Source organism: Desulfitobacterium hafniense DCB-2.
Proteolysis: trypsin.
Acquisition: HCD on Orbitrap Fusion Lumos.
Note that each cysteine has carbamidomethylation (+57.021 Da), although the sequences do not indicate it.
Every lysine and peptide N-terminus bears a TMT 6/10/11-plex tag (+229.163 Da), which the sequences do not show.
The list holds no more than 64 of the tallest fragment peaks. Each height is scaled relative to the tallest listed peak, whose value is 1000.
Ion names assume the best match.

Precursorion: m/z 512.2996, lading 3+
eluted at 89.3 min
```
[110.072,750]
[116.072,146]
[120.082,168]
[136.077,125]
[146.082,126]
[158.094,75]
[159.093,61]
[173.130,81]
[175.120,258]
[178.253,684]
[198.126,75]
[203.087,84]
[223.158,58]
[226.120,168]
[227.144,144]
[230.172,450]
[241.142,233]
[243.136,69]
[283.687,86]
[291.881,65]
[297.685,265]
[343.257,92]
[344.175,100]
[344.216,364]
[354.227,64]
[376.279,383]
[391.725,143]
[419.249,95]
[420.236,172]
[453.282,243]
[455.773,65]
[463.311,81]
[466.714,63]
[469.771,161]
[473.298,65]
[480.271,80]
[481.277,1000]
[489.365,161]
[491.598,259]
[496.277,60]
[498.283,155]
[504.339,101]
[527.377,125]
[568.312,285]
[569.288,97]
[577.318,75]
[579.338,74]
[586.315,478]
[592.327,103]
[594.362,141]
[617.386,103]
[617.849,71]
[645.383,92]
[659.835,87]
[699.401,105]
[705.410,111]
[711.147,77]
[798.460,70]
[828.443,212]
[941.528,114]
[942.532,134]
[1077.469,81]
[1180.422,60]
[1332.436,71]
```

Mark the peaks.
175.12	y1
586.32	y4
699.40	y5
828.44	y6
941.53	y7
344.22	b1
481.28	b2
241.14	b2++
594.36	b3
297.69	b3++
354.23	b4++
158.09	y1-NH3
344.18	y2-NH3
569.29	y4-NH3
579.34	b8-NH3++
453.28	a2
198.13	int PQ-CO
226.12	int PQ
243.14	int LE
110.07	immonium H
159.09	immonium W
230.17	whole tag
942.53	y7 iso1

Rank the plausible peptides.
NHLLEIPQWR
Match probability: 99%

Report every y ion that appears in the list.
y1, y4, y5, y6 and y7.

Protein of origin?
DUF2812 domain-containing protein (Dhaf_1679, B8FPR1), residues 391 to 400.

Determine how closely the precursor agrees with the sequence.
m/z (calc) = 512.2946; error = +9.8 ppm.

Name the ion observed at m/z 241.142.
mz=241.142; ion=b2++; description=the first 2 residues (NH), charge 2+